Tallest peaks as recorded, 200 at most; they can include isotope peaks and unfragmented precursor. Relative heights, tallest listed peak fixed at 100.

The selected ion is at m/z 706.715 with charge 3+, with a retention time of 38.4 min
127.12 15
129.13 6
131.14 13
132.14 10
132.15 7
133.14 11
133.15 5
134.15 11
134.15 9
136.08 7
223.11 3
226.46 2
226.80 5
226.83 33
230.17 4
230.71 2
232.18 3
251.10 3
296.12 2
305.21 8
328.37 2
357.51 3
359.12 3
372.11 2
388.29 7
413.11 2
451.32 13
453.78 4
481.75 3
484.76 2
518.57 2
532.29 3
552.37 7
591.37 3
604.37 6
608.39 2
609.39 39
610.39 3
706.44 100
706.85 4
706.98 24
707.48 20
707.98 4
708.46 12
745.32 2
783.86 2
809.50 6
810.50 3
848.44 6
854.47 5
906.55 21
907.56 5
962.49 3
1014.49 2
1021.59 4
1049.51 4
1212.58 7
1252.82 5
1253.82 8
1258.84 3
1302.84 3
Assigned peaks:
- 451.32: y1
- 552.37: y2
- 609.39: y3
- 708.46: y4
- 809.50: y5
- 906.55: y6
- 453.78: y6 2+
- 1021.59: y7
- 251.10: b2
- 854.47: b5
- 484.76: b6 2+
- 1212.58: b8
- 591.37: y3-H2O
- 223.11: a2
- 359.12: NED internal
- 604.37: NGK[TMTpro] internal
- 136.08: Imm-Y
- 305.21: whole tag
- 127.12: tag reporter
- 129.13: tag reporter
- 131.14: tag reporter
- 132.14: tag reporter
- 132.15: tag reporter
- 133.14: tag reporter
- 133.15: tag reporter
- 134.15: tag reporter
- 134.15: tag reporter
- 610.39: y3 13C
- 810.50: y5 13C
- 907.56: y6 13C
Top candidate: YSNGK[TMTpro]NEDPTVGTK[TMTpro], confident, 99%
Mods: a TMTpro tag on K5 and a TMTpro tag on K14; Chemical formula: C79[13C]14H150N20[15N]4O31; Calculated mass: 2117.1250 Da; Backbone bonds with an ion: 10 of 13; Taxon: Bdellovibrio bacteriovorus; Residues whose order the peaks leave open: Y1-S2, N3-K5

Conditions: Enzymatic digestion was performed using trypsin. Mass spectrometer: Orbitrap Fusion Lumos.